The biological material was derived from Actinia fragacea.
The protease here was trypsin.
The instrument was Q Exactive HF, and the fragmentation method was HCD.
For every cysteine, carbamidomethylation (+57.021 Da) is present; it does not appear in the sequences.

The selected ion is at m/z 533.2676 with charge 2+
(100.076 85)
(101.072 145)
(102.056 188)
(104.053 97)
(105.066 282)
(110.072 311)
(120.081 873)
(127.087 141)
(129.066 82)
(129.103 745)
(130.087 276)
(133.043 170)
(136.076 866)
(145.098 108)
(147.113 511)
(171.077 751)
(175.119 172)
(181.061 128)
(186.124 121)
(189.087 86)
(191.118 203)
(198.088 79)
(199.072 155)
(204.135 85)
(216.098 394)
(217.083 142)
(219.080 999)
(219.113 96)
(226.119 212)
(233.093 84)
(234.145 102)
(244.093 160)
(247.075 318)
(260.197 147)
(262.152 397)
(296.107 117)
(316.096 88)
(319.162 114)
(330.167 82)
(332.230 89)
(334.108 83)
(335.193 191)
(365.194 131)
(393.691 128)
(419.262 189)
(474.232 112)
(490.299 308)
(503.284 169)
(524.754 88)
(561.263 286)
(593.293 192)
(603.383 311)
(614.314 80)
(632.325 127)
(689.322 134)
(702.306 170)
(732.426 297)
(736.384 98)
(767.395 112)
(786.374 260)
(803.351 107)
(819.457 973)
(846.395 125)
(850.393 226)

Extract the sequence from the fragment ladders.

The precursor ion (m/z 533.2676, charge 2+) has a neutral mass of 1064.521 Da.

y series, read from the C-terminus, beginning at water plus a proton (19.018):
y1 147.113: +128.095 = K
y3 332.230: +185.117 = a mass that would fit G + K
y4 419.262: +87.032 = S
y5 490.299: +71.037 = A
y6 603.383: +113.084 = L/I
y7 732.426: +129.043 = E
y8 819.457: +87.031 = S
What is left from the last y ion to MH+: 246.07 = a mass that would fit D + M

From the N-terminus, the b series, with one proton (1.007) as its origin:
b2 247.075: +246.068 = a mass that would fit D + M
b3 334.108: +87.033 = S

Partial sequence: [gap 246.068]SELAS[gap 185.117]K. Each L may be isoleucine.

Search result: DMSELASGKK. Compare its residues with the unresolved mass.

- DM: calculated 246.067, observed 246.068
- GK: calculated 185.116, observed 185.117
The whole peptide comes to 1064.517 Da, against 1064.521 measured.

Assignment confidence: very high
Assigned peaks:
* 219.080 = a2
* 819.457 = y8
* 129.103 = y1-H2O
* 147.113 = y1
* 216.098 = internal ASG
* 247.075 = b2
* 603.383 = y6
* 490.299 = y5
* 732.426 = y7
* 130.087 = y1-NH3
* 419.262 = y4
* 102.056 = imm. E
* 104.053 = imm. M
* 332.230 = y3
* 524.754 = prec-NH3++
* 316.096 = b3-H2O
* 334.108 = b3
* 330.167 = internal SEL
* 198.088 = internal ASG-H2O